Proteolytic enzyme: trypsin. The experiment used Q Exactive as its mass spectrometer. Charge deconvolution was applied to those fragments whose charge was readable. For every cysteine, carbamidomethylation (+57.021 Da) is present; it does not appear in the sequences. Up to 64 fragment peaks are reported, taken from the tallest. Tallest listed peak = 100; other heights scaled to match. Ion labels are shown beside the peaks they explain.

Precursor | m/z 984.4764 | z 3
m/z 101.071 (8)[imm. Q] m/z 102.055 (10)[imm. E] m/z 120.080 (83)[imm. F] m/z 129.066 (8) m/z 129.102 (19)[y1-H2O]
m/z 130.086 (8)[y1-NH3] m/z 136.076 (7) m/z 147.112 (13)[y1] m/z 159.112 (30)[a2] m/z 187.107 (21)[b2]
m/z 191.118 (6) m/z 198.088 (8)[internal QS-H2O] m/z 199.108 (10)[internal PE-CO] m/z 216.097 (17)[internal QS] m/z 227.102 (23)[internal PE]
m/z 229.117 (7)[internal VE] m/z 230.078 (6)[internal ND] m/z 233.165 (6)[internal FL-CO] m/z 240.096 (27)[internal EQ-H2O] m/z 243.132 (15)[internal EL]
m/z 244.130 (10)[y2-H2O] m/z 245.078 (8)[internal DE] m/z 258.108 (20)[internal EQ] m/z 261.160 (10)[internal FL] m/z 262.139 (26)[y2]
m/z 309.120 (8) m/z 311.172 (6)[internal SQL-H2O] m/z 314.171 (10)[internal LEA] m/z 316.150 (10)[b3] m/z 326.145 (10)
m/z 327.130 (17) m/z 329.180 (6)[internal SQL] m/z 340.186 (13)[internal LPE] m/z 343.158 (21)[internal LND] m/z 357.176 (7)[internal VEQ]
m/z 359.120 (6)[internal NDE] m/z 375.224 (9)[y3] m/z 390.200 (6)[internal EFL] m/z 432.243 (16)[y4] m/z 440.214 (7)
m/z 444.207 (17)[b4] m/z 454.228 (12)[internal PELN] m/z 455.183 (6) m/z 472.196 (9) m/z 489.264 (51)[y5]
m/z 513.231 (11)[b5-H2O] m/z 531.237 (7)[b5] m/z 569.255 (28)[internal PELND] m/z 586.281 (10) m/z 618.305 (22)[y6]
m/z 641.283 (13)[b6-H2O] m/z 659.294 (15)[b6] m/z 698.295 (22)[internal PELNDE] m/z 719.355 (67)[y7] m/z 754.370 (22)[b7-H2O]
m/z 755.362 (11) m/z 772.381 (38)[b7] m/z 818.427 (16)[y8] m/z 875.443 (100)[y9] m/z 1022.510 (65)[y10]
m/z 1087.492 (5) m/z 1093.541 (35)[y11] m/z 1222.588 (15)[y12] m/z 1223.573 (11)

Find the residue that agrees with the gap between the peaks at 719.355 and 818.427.
The separation is 99.072, consistent with valine (V) at residue mass 99.068.

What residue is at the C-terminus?
Lysine [K].

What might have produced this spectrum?
1. SVEQSQLPELNDEFLEAFGVTEGGLDK (99%)

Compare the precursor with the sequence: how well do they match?
Computed m/z 984.4767, giving -0.3 ppm error.

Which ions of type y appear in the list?
y1, y2, y3, y4, y5, y6, y7, y8, y9, y10, y11 and y12.

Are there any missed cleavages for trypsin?
Missed sites: 0.